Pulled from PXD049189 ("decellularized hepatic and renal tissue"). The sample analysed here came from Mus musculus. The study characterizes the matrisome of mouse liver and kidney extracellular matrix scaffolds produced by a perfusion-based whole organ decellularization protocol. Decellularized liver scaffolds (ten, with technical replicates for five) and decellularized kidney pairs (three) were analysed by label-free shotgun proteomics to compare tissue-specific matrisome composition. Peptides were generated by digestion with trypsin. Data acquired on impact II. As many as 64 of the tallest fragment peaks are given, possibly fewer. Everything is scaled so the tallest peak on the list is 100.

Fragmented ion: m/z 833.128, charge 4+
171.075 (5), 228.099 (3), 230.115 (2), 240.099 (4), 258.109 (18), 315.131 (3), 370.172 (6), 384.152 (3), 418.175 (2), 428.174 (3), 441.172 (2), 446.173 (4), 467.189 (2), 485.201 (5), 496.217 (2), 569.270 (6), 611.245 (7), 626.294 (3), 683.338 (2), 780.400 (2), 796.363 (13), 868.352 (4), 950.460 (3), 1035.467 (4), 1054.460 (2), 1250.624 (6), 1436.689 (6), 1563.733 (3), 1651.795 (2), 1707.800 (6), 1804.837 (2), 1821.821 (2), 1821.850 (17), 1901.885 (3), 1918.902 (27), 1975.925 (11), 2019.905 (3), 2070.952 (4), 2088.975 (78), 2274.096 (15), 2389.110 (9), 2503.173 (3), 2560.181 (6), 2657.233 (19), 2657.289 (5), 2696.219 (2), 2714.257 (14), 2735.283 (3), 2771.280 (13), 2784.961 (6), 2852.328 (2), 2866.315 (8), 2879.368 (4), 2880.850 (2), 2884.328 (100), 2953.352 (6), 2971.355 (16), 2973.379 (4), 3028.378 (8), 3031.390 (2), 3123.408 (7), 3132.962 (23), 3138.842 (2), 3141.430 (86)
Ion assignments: y8 = 780.400, y13 = 1250.624, y15 = 1436.689, y17 = 1651.795, y19 = 1821.850, y20 = 1918.902, y21 = 1975.925, y22 = 2088.975, y24 = 2274.096, y25 = 2389.110, y26 = 2503.173, y27 = 2560.181, y28 = 2657.233, y29 = 2714.257, y30 = 2771.280, y31 = 2884.328, y32 = 2971.355, y33 = 3028.378, y34 = 3141.430, b5 = 446.173, y19-NH3 = 1804.837, y20-NH3 = 1901.885, y22-H2O = 2070.952, y31-H2O = 2866.315, y32-H2O = 2953.352, y34-H2O = 3123.408, a5 = 418.175, internal-P[Oxidation]G = 171.075, internal-P[Oxidation]GG = 228.099, internal-P[Oxidation]GS-H2O = 240.099, internal-P[Oxidation]GS = 258.109, internal-QGE = 315.131, internal-PGND = 384.152, internal-PGNDG = 441.172, internal-P[Oxidation]GSP[Oxidation]GG = 485.201, internal-P[Oxidation]GGPGN = 496.217, internal-PGNDGK = 569.270
Proposed peptide: GMP[Oxidation]GSP[Oxidation]GGPGNDGKP[Oxidation]GPP[Oxidation]GSQGESGRP[Oxidation]GPP[Oxidation]GPSGPR
How sure: toss-up
Next best: GMP[Oxidation]GSPGGP[Oxidation]GNDGKP[Oxidation]GPP[Oxidation]GSQGESGRP[Oxidation]GPP[Oxidation]GPSGPR (long shot); GMP[Oxidation]GSP[Oxidation]GGPGNDGKP[Oxidation]GPP[Oxidation]GSQGESGRP[Oxidation]GPPGP[Oxidation]SGPR (long shot); GMP[Oxidation]GSP[Oxidation]GGPGNDGKP[Oxidation]GPP[Oxidation]GSQGESGRP[Oxidation]GPPGPSGP[Oxidation]R (long shot)
Localization is not certain.